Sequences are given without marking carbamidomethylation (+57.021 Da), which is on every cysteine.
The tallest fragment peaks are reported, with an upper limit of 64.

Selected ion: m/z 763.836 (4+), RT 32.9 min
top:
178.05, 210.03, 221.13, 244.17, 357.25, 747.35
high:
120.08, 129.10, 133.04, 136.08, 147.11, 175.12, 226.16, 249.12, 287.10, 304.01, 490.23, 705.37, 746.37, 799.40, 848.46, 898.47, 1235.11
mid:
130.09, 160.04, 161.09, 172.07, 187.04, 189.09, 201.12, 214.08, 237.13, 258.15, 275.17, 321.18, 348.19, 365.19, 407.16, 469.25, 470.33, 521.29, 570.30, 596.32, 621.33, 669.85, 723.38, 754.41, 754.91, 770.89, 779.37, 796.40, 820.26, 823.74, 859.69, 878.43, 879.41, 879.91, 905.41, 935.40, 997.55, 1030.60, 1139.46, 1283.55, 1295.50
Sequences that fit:
* TFVQHYECDDCGMAFGHVSQLTGHQK	99%
Chemical formula: C130H190N38O42S3
Intensity explained: 41%
Backbone bonds with an ion: 16 of 25
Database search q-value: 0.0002
Protein: Zinc finger protein 840 (ZNF840P, A6NDX5)
Location: 146-171
Measured neutral mass: 3051.315 Da
Order not shown by the fragments: T1-F2, H5-E7, C8-D10, G16-H17, S19-L21, G23-H24
Peak labels:
147.11  y1
275.17  y2
469.25  y4
570.30  y5
898.47  y8
997.55  y9
596.32  y11^2
669.85  y12^2
705.37  y13^2
770.89  y14^2
799.40  y15^2
879.41  y16^2
859.69  y22^3
935.40  y24^3
249.12  b2
348.19  b3
905.41  b7
1295.50  b10
129.10  y1-H2O
130.09  y1-NH3
258.15  y2-NH3
221.13  a2
365.19  internal-VQH
120.08  imm(F)
133.04  imm(C(cam))
136.08  imm(Y)
879.91  y16^2 M+1

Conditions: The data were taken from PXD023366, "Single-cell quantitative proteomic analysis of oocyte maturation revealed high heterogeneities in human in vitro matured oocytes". Sampled organism(s): Homo sapiens. Experimental condition: material: oocyte (single cell); time: germinal vesicle stage; treatment: none (immature). Digest: trypsin. Acquisition details: instrument Q Exactive HF, fragmentation HCD.